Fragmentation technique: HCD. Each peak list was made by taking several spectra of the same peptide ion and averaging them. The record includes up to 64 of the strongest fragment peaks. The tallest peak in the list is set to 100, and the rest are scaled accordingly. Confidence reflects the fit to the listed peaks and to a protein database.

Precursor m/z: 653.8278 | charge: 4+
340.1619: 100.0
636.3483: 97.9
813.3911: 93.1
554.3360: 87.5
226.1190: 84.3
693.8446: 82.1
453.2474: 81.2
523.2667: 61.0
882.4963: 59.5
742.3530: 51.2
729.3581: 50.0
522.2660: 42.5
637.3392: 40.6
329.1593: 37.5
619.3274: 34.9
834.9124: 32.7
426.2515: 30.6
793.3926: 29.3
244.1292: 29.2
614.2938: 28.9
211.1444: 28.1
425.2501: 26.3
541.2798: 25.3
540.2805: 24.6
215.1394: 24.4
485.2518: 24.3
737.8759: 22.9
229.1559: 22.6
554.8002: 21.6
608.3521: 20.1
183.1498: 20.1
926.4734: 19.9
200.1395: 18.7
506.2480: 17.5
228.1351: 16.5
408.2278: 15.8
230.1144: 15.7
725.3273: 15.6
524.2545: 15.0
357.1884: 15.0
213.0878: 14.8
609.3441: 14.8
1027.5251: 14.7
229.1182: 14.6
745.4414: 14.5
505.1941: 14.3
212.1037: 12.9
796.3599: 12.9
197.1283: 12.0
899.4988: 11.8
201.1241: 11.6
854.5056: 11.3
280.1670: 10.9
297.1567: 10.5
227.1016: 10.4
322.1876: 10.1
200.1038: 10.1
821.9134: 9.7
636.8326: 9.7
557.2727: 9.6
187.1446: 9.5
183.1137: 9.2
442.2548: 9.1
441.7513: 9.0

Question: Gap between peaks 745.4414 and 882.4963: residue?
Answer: The two peaks differ by 137.0549; this matches histidine (H), residue mass 137.0589.

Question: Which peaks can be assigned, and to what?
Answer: y2 322.1876 | b8^2 441.7513 | b8^2 13C 442.2548 | y3 485.2518 | PEYD internal 505.1941 | b10^2 554.8002 | y4 614.2938 | b12^2 693.8446 | y5-NH3 725.3273 | b13^2 729.3581 | y5 742.3530 | b7 745.4414 | b14^2 793.3926 | y6-NH3 796.3599 | y6 813.3911 | b15-H2O^2 834.9124 | a8 854.5056 | b8 882.4963 | y7 926.4734 | y8 1027.5251

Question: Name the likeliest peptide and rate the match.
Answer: {"RIAFVTGHPEYDAQTLAQEYFR": "99%"}